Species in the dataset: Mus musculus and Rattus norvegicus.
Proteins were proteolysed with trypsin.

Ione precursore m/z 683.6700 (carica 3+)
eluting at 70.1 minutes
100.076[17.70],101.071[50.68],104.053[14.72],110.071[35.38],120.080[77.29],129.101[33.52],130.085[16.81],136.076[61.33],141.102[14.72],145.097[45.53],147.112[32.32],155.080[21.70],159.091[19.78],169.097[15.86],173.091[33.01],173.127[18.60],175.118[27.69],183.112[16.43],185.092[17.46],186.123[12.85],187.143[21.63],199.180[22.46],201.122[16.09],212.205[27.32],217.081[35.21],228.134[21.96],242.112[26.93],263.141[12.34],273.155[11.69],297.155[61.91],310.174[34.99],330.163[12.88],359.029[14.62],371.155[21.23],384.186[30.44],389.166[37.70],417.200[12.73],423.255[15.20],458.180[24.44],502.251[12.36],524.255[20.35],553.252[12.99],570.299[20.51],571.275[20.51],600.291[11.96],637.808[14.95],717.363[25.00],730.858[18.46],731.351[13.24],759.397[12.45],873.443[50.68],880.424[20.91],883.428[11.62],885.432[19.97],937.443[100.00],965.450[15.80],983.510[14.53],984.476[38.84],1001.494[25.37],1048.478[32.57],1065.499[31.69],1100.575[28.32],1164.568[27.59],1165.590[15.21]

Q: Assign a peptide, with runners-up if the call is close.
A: ATSEISPAQVQGYFM[Oxidation]LYK (99%)

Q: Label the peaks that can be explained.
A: 147.112: y1, 310.174: y2, 423.255: y3, 570.299: y4, 717.363: y5, 880.424: y6, 937.443: y7, 1065.499: y8, 1164.568: y9, 730.858: y12++, 173.091: b2, 389.166: b4, 502.251: b5, 885.432: b9, 129.101: y1-H2O, 130.085: y1-NH3, 873.443: y7-CH4SO, 1001.494: y8-CH4SO, 1048.478: y8-NH3, 1100.575: y9-CH4SO, 155.080: b2-H2O, 242.112: b3-H2O, 371.155: b4-H2O, 571.275: b6-H2O, 145.097: a2, 141.102: int. PA-CO, 169.097: int. PA, 173.127: int. IS-CO, 183.112: int. IS-H2O, 185.092: int. SP, 201.122: int. IS, 217.081: int. SE, 228.134: int. QV, 297.155: int. PAQ, 330.163: int. SEI, 384.186: int. SPAQ, 417.200: int. SEIS, 101.071: immonium Q, 104.053: immonium M, 120.080: immonium F, 136.076: immonium Y, 731.351: y12++ M+1, 1165.590: y9 M+1